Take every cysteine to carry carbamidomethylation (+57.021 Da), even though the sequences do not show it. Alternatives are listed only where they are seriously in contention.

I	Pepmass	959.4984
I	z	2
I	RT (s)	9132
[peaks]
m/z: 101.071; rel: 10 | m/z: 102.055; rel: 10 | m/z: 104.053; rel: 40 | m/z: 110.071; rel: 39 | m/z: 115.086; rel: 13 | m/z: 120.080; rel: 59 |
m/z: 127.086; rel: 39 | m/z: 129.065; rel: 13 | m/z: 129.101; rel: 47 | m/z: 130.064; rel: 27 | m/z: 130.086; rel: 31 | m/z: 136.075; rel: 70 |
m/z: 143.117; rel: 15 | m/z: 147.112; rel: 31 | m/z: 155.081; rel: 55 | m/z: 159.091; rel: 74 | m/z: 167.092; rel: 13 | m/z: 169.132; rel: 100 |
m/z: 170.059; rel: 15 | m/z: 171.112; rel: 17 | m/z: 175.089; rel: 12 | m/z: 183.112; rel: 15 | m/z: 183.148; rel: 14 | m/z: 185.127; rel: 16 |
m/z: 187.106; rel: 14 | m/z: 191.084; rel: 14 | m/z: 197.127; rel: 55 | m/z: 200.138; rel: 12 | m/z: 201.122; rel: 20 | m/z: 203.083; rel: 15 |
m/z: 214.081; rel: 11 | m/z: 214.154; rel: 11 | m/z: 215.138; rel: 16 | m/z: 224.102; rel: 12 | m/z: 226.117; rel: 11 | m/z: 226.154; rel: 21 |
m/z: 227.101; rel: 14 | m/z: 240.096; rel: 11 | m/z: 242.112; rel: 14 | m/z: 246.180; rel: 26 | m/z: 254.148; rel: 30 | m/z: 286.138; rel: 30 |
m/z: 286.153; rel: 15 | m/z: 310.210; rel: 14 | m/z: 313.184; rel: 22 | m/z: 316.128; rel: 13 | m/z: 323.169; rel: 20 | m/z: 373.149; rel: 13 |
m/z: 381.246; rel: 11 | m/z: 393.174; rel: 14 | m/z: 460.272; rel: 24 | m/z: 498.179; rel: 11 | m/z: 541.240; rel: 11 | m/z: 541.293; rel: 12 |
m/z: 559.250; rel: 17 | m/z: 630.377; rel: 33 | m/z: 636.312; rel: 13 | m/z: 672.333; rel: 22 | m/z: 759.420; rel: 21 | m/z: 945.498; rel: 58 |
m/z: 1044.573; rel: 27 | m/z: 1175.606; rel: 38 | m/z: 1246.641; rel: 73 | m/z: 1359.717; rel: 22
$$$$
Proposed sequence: MSSGPVIAMVWEGLDVVK 0.99
Mods: none
Molecular formula: C86H140N20O25S2
Monoisotopic mass: 1916.9740 Da
Matched intensity: 46%
Bond coverage: 10 of 17
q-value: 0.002
Specificity: one end was not made by the enzyme
Fragment assignments: 159.091 is imm W, 1246.641 is y_11, 945.498 is y_8, 129.101 is y_1-18, 104.053 is imm M, 1175.606 is y_10, 630.377 is y_6, 147.112 is y_1, 130.086 is y_1-17, 254.148 is int. GPV, 286.138 is int. GLD, 1044.573 is y_9, 246.180 is y_2, 460.272 is y_4, 672.333 is b_7, 1359.717 is y_12, 759.420 is y_7, 559.250 is b_6, 191.084 is a_2, 242.112 is int. SGP, 310.210 is int. PVI, 373.149 is int. WEG, 224.102 is int. SGP-18, 381.246 is int. PVIA, 541.240 is b_6-18, 102.055 is imm E

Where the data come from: In terms of species, the sample is from Brugia malayi. Experimental condition: material: microfilariae; time: microfilariae; treatment: PNGase F deglycosylation in 18O water; extract: total tryptic peptides (no enrichment). Cleavage enzyme: trypsin. Measured on Q Exactive (HCD).